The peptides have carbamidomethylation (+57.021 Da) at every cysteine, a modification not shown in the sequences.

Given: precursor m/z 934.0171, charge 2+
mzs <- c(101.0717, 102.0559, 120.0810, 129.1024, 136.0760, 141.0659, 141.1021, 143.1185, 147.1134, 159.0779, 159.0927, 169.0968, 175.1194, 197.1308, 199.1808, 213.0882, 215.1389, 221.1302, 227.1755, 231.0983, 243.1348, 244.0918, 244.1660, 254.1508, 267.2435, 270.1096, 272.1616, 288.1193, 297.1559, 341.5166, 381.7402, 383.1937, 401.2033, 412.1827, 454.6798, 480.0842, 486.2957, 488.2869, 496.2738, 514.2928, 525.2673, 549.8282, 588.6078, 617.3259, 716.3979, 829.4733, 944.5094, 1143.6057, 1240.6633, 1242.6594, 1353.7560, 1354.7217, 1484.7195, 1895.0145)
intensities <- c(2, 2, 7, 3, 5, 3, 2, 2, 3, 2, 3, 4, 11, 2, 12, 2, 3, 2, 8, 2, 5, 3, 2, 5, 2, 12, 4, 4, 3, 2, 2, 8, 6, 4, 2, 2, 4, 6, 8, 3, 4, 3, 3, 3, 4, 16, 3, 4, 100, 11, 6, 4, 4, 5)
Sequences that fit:
* LLGTELPAQDIVEALER 0.99
Modified residues: none
Theoretical neutral mass: 1866.0098 Da
Matched intensity: 77%
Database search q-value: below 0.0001
Source protein: Phenylalanine--tRNA ligase beta subunit (pheT, A0AA87NP38)
Observed mass: 1866.020 Da
Order not fixed by the main ion series: G3-E5, A8-Q9, A14-E16
Peak annotations: 1240.6633 is y(11); 829.4733 is y(7); 199.1808 is a(2); 270.1096 is int(GTE-H2O); 175.1194 is y(1); 496.2738 is b(5)-H2O; 227.1755 is b(2); 488.2869 is y(4); 401.2033 is int(LGTE); 1353.7560 is y(12); 243.1348 is int(EL); 254.1508 is int(LGT-H2O); 412.1827 is int(PAQD); 272.1616 is int(LGT); 716.3979 is y(6); 525.2673 is int(PAQDI); 1143.6057 is y(10); 486.2957 is a(5); 169.0968 is int(PA); 288.1193 is int(GTE); 141.0659 is int(GT-H2O); 944.5094 is y(8); 514.2928 is b(5); 617.3259 is y(5); 244.0918 is int(QD); 215.1389 is int(EL-CO); 297.1559 is int(PAQ); 102.0559 is immonium E; 101.0717 is immonium Q; 231.0983 is int(TE); 159.0779 is int(GT); 141.1021 is int(PA-CO); 213.0882 is int(TE-H2O)

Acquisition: Digestion of the proteins employed trypsin. Acquisition was done on Q Exactive.